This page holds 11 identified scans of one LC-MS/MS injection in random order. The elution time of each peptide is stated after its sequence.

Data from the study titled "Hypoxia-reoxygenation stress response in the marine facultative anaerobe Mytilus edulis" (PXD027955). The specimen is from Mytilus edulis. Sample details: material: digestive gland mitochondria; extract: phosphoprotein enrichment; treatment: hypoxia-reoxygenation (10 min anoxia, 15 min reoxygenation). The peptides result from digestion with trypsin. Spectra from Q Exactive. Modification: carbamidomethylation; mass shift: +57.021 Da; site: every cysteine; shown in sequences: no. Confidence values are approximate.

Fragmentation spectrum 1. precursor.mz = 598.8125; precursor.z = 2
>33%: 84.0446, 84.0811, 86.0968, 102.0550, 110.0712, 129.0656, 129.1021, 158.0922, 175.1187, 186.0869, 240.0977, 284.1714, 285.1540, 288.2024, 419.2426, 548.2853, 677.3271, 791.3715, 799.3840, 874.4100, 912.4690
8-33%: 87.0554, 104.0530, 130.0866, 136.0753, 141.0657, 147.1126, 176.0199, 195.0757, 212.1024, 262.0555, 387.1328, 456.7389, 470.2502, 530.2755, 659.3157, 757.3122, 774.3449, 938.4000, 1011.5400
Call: NAVLNNTWHK (firm)
Peak identities: 158.0922 (a2), 912.4690 (y7), 129.1021 (y1-H2O), 186.0869 (b2), 285.1540 (b3), 86.0968 (imm(L/I)), 84.0811 (imm(K-NH3)), 110.0712 (imm(H)), 799.3840 (y6), 284.1714 (y2), 1011.5400 (y8), 147.1126 (y1), 130.0866 (y1-NH3), 87.0554 (a1), 470.2502 (y3), 456.7389 (y7++)
tR = 35.9 min

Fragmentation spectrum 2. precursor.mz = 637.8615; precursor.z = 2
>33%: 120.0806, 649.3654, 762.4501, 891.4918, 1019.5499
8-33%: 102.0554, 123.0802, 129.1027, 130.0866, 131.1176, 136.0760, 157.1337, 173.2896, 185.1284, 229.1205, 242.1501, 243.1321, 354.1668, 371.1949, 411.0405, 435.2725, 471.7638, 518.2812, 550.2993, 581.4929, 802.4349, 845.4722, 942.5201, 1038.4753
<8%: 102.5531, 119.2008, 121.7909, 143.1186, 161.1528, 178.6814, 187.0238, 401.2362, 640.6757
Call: AALQELVDFLR (firm)
Peak identities: 120.0806 (imm(F)), 891.4918 (y7), 762.4501 (y6), 1019.5499 (y8), 649.3654 (y5), 435.2725 (y3), 157.1337 (int(AL-CO)), 242.1501 (int(LQ)), 550.2993 (y4), 185.1284 (int(AL)), 102.0554 (imm(E)), 371.1949 (int(LQE)), 243.1321 (int(EL))
tR = 140.3 min

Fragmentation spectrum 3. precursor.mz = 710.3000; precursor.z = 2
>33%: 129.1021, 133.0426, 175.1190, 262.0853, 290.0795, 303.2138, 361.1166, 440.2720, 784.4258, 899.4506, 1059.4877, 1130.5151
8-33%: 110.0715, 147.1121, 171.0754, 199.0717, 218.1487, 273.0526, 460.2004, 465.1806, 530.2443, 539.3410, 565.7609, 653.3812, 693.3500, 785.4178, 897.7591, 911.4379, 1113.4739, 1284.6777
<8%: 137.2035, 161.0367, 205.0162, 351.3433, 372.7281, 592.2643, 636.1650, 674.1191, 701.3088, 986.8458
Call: CEACDMNVHKR (firm)
Peak identities: 1130.5151 (y9), 1059.4877 (y8), 262.0853 (a2), 290.0795 (b2), 899.4506 (y7), 361.1166 (b3), 175.1190 (y1), 784.4258 (y6), 440.2720 (y3), 303.2138 (y2), 133.0426 (a1), 653.3812 (y5), 565.7609 (y9++), 110.0715 (imm(H)), 539.3410 (y4), 530.2443 (y8++)
tR = 12.9 min

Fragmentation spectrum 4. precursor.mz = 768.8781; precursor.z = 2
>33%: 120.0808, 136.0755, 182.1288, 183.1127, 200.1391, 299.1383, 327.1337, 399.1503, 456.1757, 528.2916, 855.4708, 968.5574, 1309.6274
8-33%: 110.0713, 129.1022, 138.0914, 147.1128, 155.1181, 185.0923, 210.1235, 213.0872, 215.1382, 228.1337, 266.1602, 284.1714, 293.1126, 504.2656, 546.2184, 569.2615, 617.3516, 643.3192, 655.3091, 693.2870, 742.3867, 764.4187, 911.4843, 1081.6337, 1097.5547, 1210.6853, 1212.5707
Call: QVPDADFFIEEVK (good)
Peak identities: 200.1391 (a2), 1309.6274 (y11), 399.1503 (int(PDAD)), 120.0808 (imm(F)), 693.2870 (int(PDADFF)), 228.1337 (b2), 1097.5547 (y9), 655.3091 (y11++), 129.1022 (y1-H2O), 911.4843 (y7), 1212.5707 (y10), 764.4187 (y6), 546.2184 (int(PDADF)), 617.3516 (y5), 210.1235 (b2-H2O), 504.2656 (y4), 147.1128 (y1)
Likely also present: YYEIILVDPFHK (2+, m/z 768.91): 284.1714 (y2), 327.1337 (b2), 456.1757 (b3), 528.2916 (y4), 569.2615 (b4), 643.3192 (y5), 742.3867 (y6), 855.4708 (y7), 968.5574 (y8), 1081.6337 (y9), 1210.6853 (y10)
tR = 116.8 min

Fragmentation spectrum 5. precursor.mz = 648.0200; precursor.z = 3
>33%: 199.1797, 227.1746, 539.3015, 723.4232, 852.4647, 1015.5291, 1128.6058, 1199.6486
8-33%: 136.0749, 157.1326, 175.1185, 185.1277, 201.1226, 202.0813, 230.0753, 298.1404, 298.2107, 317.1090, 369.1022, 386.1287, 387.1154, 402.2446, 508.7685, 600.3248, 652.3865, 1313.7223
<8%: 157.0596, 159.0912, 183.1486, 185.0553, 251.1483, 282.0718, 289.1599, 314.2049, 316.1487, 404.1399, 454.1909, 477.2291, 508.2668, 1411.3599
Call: SNDSILLALYEAIHLNR (firm)
Peak identities: 1015.5291 (y8), 852.4647 (y7), 539.3015 (y4), 1199.6486 (y10), 1128.6058 (y9), 723.4232 (y6), 199.1797 (int(IL-CO)), 227.1746 (int(IL)), 136.0749 (imm(Y)), 202.0813 (b2), 298.2107 (int(LLA)), 652.3865 (y5), 402.2446 (y3), 386.1287 (b4-H2O), 185.1277 (int(LA)), 175.1185 (y1), 298.1404 (int(DSI-H2O)), 600.3248 (y10++), 157.1326 (int(LA-CO)), 387.1154 (b4-NH3), 201.1226 (int(SI)), 230.0753 (int(ND)), 317.1090 (b3), 508.7685 (y8++ isotope), 289.1599 (y2), 251.1483 (int(IH)), 185.0553 (b2-NH3), 316.1487 (int(DSI)), 508.2668 (y8++), 314.2049 (int(SIL)), 404.1399 (b4), 477.2291 (int(ALYE))
tR = 146.5 min

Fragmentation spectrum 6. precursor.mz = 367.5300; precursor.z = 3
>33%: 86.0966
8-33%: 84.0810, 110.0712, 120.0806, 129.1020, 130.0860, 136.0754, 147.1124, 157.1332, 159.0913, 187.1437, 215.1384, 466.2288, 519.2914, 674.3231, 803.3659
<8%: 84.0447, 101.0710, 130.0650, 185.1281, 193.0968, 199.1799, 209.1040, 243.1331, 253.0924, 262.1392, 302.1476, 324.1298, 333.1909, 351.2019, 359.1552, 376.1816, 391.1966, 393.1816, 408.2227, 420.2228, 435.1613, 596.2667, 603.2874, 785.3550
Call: ALIEAHDGFK (firm)
Peak identities: 86.0966 (imm(L/I)), 157.1332 (a2), 84.0810 (imm(K-NH3)), 129.1020 (y1-H2O), 147.1124 (y1), 674.3231 (y6), 215.1384 (int(IE-CO)), 803.3659 (y7), 130.0860 (y1-NH3), 110.0712 (imm(H)), 120.0806 (imm(F)), 466.2288 (y4), 351.2019 (y3), 333.1909 (y3-H2O), 603.2874 (y5), 393.1816 (y7-H2O++), 243.1331 (int(IE)), 185.1281 (b2), 253.0924 (int(HD)), 785.3550 (y7-H2O), 302.1476 (y5++), 84.0447 (imm(E-H2O)), 209.1040 (int(AH)), 324.1298 (int(AHD))
tR = 50.4 min

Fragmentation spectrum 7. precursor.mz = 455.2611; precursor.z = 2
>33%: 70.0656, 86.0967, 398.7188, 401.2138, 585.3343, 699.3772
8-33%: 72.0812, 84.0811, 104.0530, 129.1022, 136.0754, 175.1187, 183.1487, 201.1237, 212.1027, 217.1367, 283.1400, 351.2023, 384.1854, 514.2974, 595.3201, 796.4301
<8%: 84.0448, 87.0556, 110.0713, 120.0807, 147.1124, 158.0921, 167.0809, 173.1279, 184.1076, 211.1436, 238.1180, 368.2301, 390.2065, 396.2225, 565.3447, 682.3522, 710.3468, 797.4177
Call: LPNALPER (firm)
Peak identities: 70.0656 (imm(P)), 86.0967 (imm(L/I)), 699.3772 (y6), 401.2138 (y3), 398.7188 (y7++), 585.3343 (y5), 175.1187 (y1), 212.1027 (int(PN)), 514.2974 (y4), 283.1400 (int(PNA)), 384.1854 (y3-NH3), 796.4301 (y7), 183.1487 (a2), 87.0556 (imm(N)), 396.2225 (b4), 211.1436 (b2), 682.3522 (y6-NH3), 158.0921 (y1-NH3), 84.0448 (imm(E-H2O)), 184.1076 (int(PN-CO)), 390.2065 (y7-NH3++), 368.2301 (a4)
tR = 47.8 min

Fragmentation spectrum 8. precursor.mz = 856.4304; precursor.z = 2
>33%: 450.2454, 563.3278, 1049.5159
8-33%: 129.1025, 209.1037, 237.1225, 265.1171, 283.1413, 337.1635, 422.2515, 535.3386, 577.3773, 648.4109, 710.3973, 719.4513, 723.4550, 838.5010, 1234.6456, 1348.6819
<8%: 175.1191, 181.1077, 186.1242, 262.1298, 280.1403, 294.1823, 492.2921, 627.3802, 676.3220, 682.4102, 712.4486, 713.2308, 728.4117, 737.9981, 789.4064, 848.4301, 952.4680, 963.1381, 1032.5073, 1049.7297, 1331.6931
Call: TYVNGKPYINYSHR (firm)
Peak identities: 1049.5159 (y8), 237.1225 (a2), 265.1171 (b2), 1348.6819 (y11), 1234.6456 (y10), 175.1191 (y1), 1032.5073 (y8-NH3), 676.3220 (y5), 789.4064 (y6), 952.4680 (y7)
tR = 38.8 min

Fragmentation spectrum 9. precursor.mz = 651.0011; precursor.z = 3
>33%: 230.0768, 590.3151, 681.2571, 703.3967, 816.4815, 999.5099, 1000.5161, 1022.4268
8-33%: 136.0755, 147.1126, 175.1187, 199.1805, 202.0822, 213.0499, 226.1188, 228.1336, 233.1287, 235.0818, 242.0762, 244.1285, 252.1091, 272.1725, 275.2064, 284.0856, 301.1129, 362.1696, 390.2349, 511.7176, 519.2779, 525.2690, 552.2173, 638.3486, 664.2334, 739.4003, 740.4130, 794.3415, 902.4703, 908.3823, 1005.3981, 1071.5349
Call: NHDGQELNNILIAEDKK (firm)
Peak identities: 816.4815 (y7), 681.2571 (b6), 703.3967 (y6), 1022.4268 (b9), 590.3151 (y5), 794.3415 (b7), 301.1129 (int(DGQ)), 908.3823 (b8), 552.2173 (b5), 275.2064 (y2), 1005.3981 (b9-NH3), 511.7176 (b9++), 252.1091 (b2), 244.1285 (int(DK)), 390.2349 (y3), 147.1126 (y1), 664.2334 (b6-NH3), 235.0818 (b2-NH3), 519.2779 (y4), 228.1336 (int(LN))
tR = 66.5 min

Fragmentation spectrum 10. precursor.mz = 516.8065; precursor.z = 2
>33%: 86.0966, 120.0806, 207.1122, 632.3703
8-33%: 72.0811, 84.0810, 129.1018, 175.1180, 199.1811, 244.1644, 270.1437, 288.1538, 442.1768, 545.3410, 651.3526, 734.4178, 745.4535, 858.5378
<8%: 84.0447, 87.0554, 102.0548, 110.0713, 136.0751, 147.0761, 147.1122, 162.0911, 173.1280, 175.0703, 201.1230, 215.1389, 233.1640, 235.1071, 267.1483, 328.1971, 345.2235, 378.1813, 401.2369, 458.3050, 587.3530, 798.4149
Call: SSLISSILGR (firm)
Peak identities: 86.0966 (imm(L/I)), 632.3703 (y6), 745.4535 (y7), 270.1437 (b3-H2O), 545.3410 (y5), 288.1538 (b3), 175.1180 (y1), 858.5378 (y8), 147.0761 (a2), 345.2235 (y3), 175.0703 (b2), 328.1971 (y3-NH3), 201.1230 (int(SL)), 458.3050 (y4), 401.2369 (b4), 173.1280 (int(SL-CO))
tR = 107.8 min

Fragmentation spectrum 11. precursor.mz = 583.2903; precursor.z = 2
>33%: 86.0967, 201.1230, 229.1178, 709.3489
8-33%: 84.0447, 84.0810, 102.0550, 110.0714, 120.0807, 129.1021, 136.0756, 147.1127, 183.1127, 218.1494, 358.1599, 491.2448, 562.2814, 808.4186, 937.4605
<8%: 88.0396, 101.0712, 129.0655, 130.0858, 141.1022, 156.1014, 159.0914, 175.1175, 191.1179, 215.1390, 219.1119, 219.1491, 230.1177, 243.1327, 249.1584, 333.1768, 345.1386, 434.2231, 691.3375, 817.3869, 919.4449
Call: DLEVFAGTDAK (firm)
Peak identities: 201.1230 (a2), 229.1178 (b2), 86.0967 (imm(L/I)), 709.3489 (y7), 120.0807 (imm(F)), 358.1599 (b3), 562.2814 (y6), 808.4186 (y8), 491.2448 (y5), 129.1021 (y1-H2O), 218.1494 (y2), 84.0810 (imm(K-NH3)), 147.1127 (y1), 937.4605 (y9), 84.0447 (imm(E-H2O)), 102.0550 (imm(E)), 333.1768 (y3), 130.0858 (y1-NH3), 434.2231 (y4), 345.1386 (int(AGTD)), 219.1119 (int(FA)), 243.1327 (int(LE)), 88.0396 (a1), 919.4449 (y9-H2O), 191.1179 (int(FA-CO)), 215.1390 (int(LE-CO)), 129.0655 (int(AG)), 101.0712 (int(AG-CO)), 691.3375 (y7-H2O)
tR = 87.1 min